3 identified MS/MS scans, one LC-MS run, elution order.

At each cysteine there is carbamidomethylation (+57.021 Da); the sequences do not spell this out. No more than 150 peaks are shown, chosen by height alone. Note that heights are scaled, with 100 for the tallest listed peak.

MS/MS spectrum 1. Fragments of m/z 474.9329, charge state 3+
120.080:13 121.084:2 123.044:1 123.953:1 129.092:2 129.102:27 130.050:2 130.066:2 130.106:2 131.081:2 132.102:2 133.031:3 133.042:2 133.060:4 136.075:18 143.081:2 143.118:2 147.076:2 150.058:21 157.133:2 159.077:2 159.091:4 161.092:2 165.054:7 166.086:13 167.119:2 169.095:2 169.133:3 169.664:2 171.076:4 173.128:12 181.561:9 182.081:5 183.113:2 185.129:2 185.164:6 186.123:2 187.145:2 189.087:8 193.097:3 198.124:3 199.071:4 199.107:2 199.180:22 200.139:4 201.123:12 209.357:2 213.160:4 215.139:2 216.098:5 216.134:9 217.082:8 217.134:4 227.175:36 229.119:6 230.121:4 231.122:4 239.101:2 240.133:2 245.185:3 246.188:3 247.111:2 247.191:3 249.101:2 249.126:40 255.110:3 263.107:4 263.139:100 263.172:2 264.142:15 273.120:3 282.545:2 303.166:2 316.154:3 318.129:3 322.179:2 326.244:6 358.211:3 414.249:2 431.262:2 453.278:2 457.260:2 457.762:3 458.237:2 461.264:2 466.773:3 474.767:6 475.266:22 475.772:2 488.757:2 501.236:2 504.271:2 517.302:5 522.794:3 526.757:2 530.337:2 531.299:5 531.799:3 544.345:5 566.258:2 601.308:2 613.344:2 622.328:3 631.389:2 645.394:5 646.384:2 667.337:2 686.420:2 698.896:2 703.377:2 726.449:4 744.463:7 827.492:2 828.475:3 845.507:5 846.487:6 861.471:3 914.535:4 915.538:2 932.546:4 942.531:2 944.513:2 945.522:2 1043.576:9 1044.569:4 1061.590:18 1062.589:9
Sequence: SKSKITVTSEVPF 0.99
Precursor error: +0.2 ppm
Bond coverage: 11 of 12
Protein match: Large ribosomal subunit protein eL22 (RPL22, P35268)
Protein's organism: Homo sapiens
Peaks accounted for: imm F at 120.080; imm F isotope at 121.084; b3-H2O++ at 143.081; y1+ at 166.086; b2-H2O+ at 198.124; b2-NH3+ at 199.107; b2+ at 216.134; y2+ at 263.139; y2+ isotope at 264.142; b3+ at 303.166; internal-TSE at 318.129; b8-H2O++ at 414.249; b4+ at 431.262; b9-H2O++ at 457.762; b9++ at 466.773; b10++ at 531.299; b10++ isotope at 531.799; b5+ at 544.345; b6+ at 645.394; b7-H2O+ at 726.449; b7+ at 744.463; b8-H2O+ at 827.492; b8-NH3+ at 828.475; b8+ at 845.507; b9-H2O+ at 914.535; b9-H2O+ isotope at 915.538; b9+ at 932.546; b10-H2O+ at 1043.576; b10+ at 1061.590; b10+ isotope at 1062.589

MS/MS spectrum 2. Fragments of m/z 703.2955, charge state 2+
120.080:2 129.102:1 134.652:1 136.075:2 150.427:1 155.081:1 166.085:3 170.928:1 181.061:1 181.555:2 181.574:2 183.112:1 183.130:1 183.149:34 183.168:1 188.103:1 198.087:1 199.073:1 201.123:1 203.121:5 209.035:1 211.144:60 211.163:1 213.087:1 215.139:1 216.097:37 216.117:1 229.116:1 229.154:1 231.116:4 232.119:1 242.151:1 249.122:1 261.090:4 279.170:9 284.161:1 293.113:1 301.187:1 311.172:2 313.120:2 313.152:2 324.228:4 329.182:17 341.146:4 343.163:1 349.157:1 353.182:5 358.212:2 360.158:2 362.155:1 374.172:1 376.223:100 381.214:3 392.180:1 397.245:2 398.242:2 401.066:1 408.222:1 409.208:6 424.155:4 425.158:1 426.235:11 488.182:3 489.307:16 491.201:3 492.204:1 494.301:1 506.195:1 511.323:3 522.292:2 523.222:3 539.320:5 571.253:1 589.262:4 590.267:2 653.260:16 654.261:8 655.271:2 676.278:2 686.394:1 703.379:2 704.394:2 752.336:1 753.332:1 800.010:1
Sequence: MVMEYVPGGEM[Oxidation]F 0.85; else none of these 0.15
Precursor error: +0.0 ppm
Bond coverage: 7 of 11
Peaks accounted for: imm F at 120.080; imm Y at 136.075; y1+ at 166.085; a2+ at 203.121; b2+ at 231.116; b2+ isotope at 232.119; y2-CH4SO+ at 249.122; y2+ at 313.120; b3+ at 362.155; y3-H2O+ at 424.155; y3-H2O+ isotope at 425.158; b4+ at 491.201; y5-CH4SO+ at 492.204; y6-CH4SO+ at 589.262; y6-CH4SO+ isotope at 590.267; y6+ at 653.260; y6+ isotope at 654.261; y7+ at 752.336

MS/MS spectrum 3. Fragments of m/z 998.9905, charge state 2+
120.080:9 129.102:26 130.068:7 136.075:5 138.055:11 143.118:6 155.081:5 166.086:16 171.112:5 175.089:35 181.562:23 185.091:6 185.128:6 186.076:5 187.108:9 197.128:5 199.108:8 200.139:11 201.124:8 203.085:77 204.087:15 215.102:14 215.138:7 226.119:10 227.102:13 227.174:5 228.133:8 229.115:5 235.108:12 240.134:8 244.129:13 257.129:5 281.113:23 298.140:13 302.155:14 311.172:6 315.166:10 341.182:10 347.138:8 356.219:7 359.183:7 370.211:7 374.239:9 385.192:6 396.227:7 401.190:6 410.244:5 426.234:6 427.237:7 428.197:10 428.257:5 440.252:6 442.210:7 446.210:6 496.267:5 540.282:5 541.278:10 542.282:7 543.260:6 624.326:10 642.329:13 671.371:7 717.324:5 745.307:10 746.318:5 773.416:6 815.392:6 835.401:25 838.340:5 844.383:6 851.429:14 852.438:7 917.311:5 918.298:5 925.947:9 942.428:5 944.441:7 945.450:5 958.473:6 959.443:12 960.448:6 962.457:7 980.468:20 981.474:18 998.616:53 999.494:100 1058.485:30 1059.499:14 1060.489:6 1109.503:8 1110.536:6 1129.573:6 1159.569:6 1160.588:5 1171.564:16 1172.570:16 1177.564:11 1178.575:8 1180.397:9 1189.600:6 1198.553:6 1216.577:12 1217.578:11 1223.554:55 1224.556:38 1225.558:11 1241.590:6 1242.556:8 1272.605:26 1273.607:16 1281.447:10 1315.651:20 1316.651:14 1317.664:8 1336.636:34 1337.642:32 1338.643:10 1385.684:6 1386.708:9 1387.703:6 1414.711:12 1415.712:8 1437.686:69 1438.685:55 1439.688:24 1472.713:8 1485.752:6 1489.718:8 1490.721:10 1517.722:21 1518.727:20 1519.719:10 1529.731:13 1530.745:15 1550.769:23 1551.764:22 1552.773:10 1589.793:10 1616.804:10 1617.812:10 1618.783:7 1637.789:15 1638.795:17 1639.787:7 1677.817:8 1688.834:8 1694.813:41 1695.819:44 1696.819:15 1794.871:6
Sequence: MAVGSLTINEERSEVVDF with an M+1 precursor 0.99
Bond coverage: 14 of 17
Peaks accounted for: imm F at 120.080; internal-AV-CO at 143.118; y1+ at 166.086; internal-AV at 171.112; a2+ at 175.089; internal-VD-CO at 187.108; internal-LT-H2O at 197.128; internal-IN-CO at 200.139; internal-SL at 201.124; b2+ at 203.085; b2+ isotope at 204.087; internal-VD at 215.102; internal-LT at 215.138; internal-VGS-H2O at 226.119; internal-IN at 228.133; internal-VGS at 244.129; y2+ at 281.113; b3+ at 302.155; internal-AVGS at 315.166; b5-H2O+ at 428.197; b5+ at 446.210; b6-H2O+ at 541.278; b6-H2O+ isotope at 542.282; b7-H2O+ at 642.329; b8+ at 773.416; y7+ at 851.429; y7+ isotope at 852.438; y8-H2O+ at 962.457; y8+ at 980.468; y8+ isotope at 981.474; y9+ at 1109.503; y10+ at 1223.554; y10+ isotope at 1224.556; y10+ 2nd isotope at 1225.558; y11+ at 1336.636; y11+ isotope at 1337.642; y11+ 2nd isotope at 1338.643; y12+ at 1437.686; y12+ isotope at 1438.685; y12+ 2nd isotope at 1439.688; b14+ at 1517.722; b14+ isotope at 1518.727; b14+ 2nd isotope at 1519.719; y13+ at 1550.769; y13+ isotope at 1551.764; y13+ 2nd isotope at 1552.773; b15+ at 1616.804; b15+ isotope at 1617.812; y14+ at 1637.789; y14+ isotope at 1638.795; y14+ 2nd isotope at 1639.787; y15-NH3+ at 1677.817; y15+ at 1694.813; y15+ isotope at 1695.819; y15+ 2nd isotope at 1696.819

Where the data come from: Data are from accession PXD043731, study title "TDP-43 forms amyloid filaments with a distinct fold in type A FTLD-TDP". Biological source: Homo sapiens. The peptides come from proteins digested with chymotrypsin. Fragmentation was carried out by HCD, with Orbitrap Eclipse as the instrument.